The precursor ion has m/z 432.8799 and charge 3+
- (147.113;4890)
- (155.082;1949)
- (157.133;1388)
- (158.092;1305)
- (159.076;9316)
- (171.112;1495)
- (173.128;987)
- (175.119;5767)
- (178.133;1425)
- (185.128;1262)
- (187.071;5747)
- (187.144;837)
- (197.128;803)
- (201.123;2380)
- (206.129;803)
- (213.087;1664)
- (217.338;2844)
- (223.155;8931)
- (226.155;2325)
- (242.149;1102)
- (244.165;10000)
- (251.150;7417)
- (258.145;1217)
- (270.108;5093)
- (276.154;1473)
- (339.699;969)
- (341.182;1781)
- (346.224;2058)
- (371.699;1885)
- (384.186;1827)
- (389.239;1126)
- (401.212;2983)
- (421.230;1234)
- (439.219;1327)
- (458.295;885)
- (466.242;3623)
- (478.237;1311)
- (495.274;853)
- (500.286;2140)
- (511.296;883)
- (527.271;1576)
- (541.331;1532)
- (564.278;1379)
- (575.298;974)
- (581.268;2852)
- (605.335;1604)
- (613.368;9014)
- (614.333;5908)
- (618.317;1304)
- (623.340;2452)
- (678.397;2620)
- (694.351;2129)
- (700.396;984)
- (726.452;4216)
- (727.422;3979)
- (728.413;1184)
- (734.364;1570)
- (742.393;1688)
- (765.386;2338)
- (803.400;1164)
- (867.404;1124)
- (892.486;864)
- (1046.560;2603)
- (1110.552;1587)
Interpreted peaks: 147.113 y1, 244.165 y2, 458.295 y4, 605.335 y5, 742.393 y6, 371.699 y6^2, 421.230 y7^2, 527.271 y9^2, 1110.552 y10, 187.071 b2, 226.155 y2-18, 541.331 y5-64, 678.397 y6-64, 339.699 y6-64^2, 892.486 y8-64, 495.274 y9-64^2, 1046.560 y10-64, 159.076 a2, 270.108 int GPD
What it could be:
#1 GEGPDVHM[Oxidation]TLPK (prob. 0.99)
Modifications: oxidation on M8; Formula: C55H89N15O19S; Calculated monoisotopic mass: 1295.6180 Da; Explained intensity: 35%; Backbone bonds with an ion: 8 of 11; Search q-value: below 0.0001; Order not shown by the fragments: G1-E2, P4-D5, T9-L10

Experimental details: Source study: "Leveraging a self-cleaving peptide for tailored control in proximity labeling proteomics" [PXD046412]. The sample material stems from Homo sapiens. Protease used: trypsin. What were the spectra measured on? Q Exactive HF. The software merged each recognised isotope cluster into one peak at charge 1.